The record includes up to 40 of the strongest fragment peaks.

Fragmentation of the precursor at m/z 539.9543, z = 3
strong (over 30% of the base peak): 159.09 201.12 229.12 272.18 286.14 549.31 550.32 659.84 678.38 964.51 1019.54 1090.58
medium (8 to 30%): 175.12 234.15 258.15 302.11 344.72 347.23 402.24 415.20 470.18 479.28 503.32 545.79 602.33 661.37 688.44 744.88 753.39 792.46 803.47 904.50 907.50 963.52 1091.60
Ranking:
* IWDLADTDGKGVLSK - firm
Formula: C72H116N18O24
Mass error: +0.1 ppm
Intensity explained: 55%
Backbone bonds with an ion: 10 of 14
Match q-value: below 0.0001
From protein: Epidermal growth factor receptor substrate 15 (Eps15, P42567)
Residues: 56-70
Taxon: Mus musculus
Observed mass: 1616.841 Da
Stretches of unproven order: I1-W2, G9-K10, G11-V12, S14-K15
Peak assignments:
159.09  immonium W
201.12  int(LS)
229.12  int(DL)
234.15  y2
272.18  a2
302.11  int(WD)
344.72  y7 2+
347.23  y3
402.24  y8 2+
415.20  b3
503.32  y5
545.79  y11 2+
602.33  y12 2+
659.84  y13 2+
688.44  y7
803.47  y8
904.50  y9
1019.54  y10
1090.58  y11

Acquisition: Derived from Mus musculus. Cleavage enzyme: trypsin. Instrument: Orbitrap Exploris 480; fragmentation: HCD.